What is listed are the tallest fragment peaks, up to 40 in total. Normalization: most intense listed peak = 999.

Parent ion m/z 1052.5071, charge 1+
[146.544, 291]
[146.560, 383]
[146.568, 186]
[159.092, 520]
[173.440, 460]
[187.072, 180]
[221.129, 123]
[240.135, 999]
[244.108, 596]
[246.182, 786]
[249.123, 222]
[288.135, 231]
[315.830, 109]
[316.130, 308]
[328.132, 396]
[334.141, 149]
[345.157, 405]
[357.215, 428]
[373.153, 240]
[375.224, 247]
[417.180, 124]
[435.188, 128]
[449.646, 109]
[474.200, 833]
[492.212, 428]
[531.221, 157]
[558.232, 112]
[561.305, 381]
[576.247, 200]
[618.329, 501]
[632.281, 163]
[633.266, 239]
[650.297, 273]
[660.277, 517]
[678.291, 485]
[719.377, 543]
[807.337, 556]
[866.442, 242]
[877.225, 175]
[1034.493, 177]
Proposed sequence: GEFTGWEKV
Confidence in the match: near certain
Elemental formula: C49H69N11O15; Calculated monoisotopic mass: 1051.4975 Da; Mass error: +2.2 ppm; Cleavages seen: 6 of 8; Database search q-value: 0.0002; Source protein: Receptor-interacting serine/threonine-protein kinase 4 (RIPK4, P57078); Protein positions: 20-28; Species: Homo sapiens; Order not shown by the fragments: G1-E2, K8-V9
What each peak is: 246.182 -> y2 +KV, 375.224 -> y3 +E, 561.305 -> y4 +W, 618.329 -> y5 +G, 719.377 -> y6 +T, 866.442 -> y7 +F, 187.072 -> b2 +GE, 334.141 -> b3 +F, 435.188 -> b4 +T, 492.212 -> b5 +G, 678.291 -> b6 +W, 807.337 -> b7 +E, 357.215 -> y3-H2O, 417.180 -> b4-H2O, 474.200 -> b5-H2O, 660.277 -> b6-H2O, 650.297 -> a6, 1034.493 -> precursor-H2O, 221.129 -> int. FT-CO, 244.108 -> int. GW, 249.123 -> int. FT, 288.135 -> int. WE-CO, 316.130 -> int. WE, 345.157 -> int. TGW, 373.153 -> int. GWE, 159.092 -> imm. W

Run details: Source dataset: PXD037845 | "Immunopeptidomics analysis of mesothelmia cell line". Sample: Homo sapiens. The samples were not digested with a protease. Source instrument: Orbitrap Fusion.